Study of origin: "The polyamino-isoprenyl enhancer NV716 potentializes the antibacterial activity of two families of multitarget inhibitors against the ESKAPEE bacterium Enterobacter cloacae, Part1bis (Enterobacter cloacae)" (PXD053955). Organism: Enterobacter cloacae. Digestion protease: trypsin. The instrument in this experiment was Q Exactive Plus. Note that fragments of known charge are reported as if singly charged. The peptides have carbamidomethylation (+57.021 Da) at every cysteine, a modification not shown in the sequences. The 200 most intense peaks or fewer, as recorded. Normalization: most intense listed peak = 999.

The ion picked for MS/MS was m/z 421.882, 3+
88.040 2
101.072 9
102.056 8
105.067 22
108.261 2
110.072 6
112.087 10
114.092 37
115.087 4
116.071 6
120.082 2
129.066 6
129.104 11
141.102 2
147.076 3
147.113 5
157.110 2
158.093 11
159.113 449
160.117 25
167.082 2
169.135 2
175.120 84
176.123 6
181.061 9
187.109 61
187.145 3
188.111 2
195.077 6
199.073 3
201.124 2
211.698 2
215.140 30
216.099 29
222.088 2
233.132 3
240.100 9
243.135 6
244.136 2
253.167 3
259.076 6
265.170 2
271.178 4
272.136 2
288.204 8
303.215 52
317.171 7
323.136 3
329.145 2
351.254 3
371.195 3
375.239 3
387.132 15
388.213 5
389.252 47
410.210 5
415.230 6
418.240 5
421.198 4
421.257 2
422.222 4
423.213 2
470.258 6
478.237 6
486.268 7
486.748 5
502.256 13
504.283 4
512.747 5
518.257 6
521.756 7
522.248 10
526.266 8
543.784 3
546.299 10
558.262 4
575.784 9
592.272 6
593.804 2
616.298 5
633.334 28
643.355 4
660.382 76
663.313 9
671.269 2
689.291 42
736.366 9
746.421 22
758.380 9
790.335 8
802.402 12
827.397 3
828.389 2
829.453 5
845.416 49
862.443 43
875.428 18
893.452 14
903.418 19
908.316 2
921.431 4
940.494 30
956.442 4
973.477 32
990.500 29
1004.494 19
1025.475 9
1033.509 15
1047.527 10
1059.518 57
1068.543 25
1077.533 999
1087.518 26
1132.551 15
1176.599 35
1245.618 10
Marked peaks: 175.120 = y1 | 288.204 = y2 | 389.252 = y3 | 504.283 = y4 | 660.382 = y5 | 862.443 = y7 | 990.500 = y8 | 1077.533 = y9 | 1176.599 = y10 | 187.109 = b2 | 157.110 = y1-H2O | 158.093 = y1-NH3 | 271.178 = y2-NH3 | 486.268 = y4-H2O | 643.355 = y5-NH3 | 758.380 = y6-NH3 | 845.416 = y7-NH3 | 973.477 = y8-NH3 | 486.748 = y8-H2O++ | 1059.518 = y9-H2O | 159.113 = a2 | 187.145 = internal TL-CO | 215.140 = internal TL | 216.099 = internal SQ | 272.136 = internal DR | 88.040 = immonium D | 101.072 = immonium Q | 112.087 = immonium R-NH3 | 160.117 = a2 M+1 | 176.123 = y1 M+1 | 188.111 = b2 M+1
First choice: SVSQSDRDTLR (high, 99%)
Mods: none | Formula: C49H86N18O21 | Monoisotopic mass: 1262.6215 Da | Cleavages seen: 9 of 10 | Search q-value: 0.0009